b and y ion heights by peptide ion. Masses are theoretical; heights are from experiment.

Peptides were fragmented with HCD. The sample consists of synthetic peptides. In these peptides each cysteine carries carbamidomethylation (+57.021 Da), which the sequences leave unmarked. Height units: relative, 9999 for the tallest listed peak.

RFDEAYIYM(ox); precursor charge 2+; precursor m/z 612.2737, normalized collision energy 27
1058.494 : 5000 = b8
895.431 : 9999 = b7
782.347 : 4721 = b6
619.283 : 1072 = b5
605.264 : 156 = y4
548.246 : 265 = b4
529.751 : 89 = b8++
448.219 : 137 = b7++
442.201 : 615 = y3
419.204 : 226 = b3
391.677 : 162 = b6++
329.117 : 8173 = y2
166.053 : 5898 = y1

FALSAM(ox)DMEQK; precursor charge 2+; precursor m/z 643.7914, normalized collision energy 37
1139.507 : 272 = y10
1068.470 : 657 = y9
955.386 : 3061 = y8
868.354 : 1555 = y7
797.317 : 1378 = y6
650.281 : 2203 = y5
535.254 : 2458 = y4
478.197 : 94 = y8++
434.681 : 273 = y7++
404.214 : 1501 = y3
399.162 : 151 = y6++
332.197 : 532 = b3
275.171 : 2435 = y2
219.113 : 9999 = b2
147.113 : 1774 = y1

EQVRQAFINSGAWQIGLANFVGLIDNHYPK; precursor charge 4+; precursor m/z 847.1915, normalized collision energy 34
1770.954 : 257 = y16
1657.870 : 1194 = y15
1487.764 : 2402 = y13
1487.739 : 2402 = b13
1416.727 : 1938 = y12
1302.684 : 6088 = y11
1301.660 : 6235 = b12
1230.623 : 1507 = b11
1207.616 : 444 = y22++
1173.601 : 1324 = b10
1155.616 : 4406 = y10
1150.595 : 377 = y21++
1107.079 : 466 = y20++
1086.569 : 2044 = b9
1056.547 : 9999 = y9
1043.552 : 1708 = y28+++
1043.049 : 1052 = y18++
999.526 : 1614 = y8
972.526 : 5126 = b8
950.010 : 1122 = y17++
949.997 : 1122 = b17++
885.981 : 3955 = y16++
864.944 : 355 = b15++
859.442 : 7944 = b7
829.438 : 6088 = y15++
808.402 : 1221 = b14++
800.928 : 823 = y14++
773.358 : 2907 = y6
744.386 : 4174 = y13++
744.373 : 4174 = b13++
738.388 : 419 = y20+++
712.374 : 3859 = b6
708.867 : 1390 = y12++
658.331 : 2707 = y5
651.846 : 1521 = y11++
651.333 : 1566 = b12++
641.337 : 1089 = b5
615.815 : 705 = b11++
587.304 : 1438 = b10++
578.311 : 2145 = y10++
544.288 : 1854 = y4
543.788 : 879 = b9++
528.777 : 840 = y9++
513.278 : 1001 = b4
486.767 : 853 = b8++
443.725 : 467 = y7++
430.225 : 1885 = b7++
407.229 : 3213 = y3
356.690 : 908 = b6++
258.108 : 613 = b2
244.166 : 6767 = y2
147.113 : 898 = y1

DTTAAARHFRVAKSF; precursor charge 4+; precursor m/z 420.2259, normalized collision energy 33
991.547 : 72 = y8
731.407 : 304 = y13++
713.389 : 103 = b13++
680.883 : 2147 = y12++
645.365 : 2268 = y11++
609.846 : 438 = y10++
574.328 : 180 = y9++
551.319 : 173 = y5
521.623 : 860 = y14+++
504.939 : 136 = b14+++
496.277 : 465 = y8++
487.941 : 9999 = y13+++
475.928 : 428 = b13+++
454.258 : 6640 = y12+++
452.250 : 411 = y4
430.579 : 2328 = y11+++
427.748 : 193 = y7++
406.900 : 448 = y10+++
383.221 : 683 = y9+++
381.213 : 330 = y3
253.118 : 3440 = y2
217.082 : 2558 = b2
166.086 : 9320 = y1

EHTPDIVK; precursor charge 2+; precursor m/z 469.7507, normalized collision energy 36
693.320 : 541 = b6
672.393 : 2868 = y6
580.236 : 1262 = b5
571.345 : 3742 = y5
474.292 : 768 = y4
405.229 : 646 = y7++
368.156 : 3435 = b3
359.265 : 1910 = y3
286.176 : 58 = y5++
267.109 : 9999 = b2
246.181 : 3132 = y2
147.113 : 6948 = y1